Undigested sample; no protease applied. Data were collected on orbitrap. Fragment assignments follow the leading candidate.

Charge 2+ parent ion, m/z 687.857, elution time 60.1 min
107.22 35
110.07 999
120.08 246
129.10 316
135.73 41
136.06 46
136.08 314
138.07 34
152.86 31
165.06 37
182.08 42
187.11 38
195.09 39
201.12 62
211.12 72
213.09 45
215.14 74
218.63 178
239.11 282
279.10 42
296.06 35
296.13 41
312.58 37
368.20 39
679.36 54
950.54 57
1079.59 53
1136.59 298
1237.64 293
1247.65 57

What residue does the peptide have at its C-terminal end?
The residue is tyrosine (Y).

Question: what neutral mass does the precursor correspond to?
Using (m/z − 1.00728) × 2, the mass is 1373.699 Da.

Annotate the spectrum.
182.08: y1, 296.13: y2, 1136.59: y9, 1237.64: y10, 239.11: b2, 950.54: b8, 1079.59: b9, 279.10: y2-NH3, 211.12: a2, 215.14: internal-TI, 110.07: H immonium, 136.08: Y immonium

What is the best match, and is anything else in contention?
1) HTIDRTILENY, probability 99%

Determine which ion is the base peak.
m/z 110.07 = H immonium; the immonium ion of histidine.

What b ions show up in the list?
b2, b8 and b9.

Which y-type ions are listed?
y1, y2, y9 and y10.

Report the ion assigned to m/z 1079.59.
The annotation at m/z 1079.59 is b9, which stands for the first 9 residues (HTIDRTILE), charge 1+.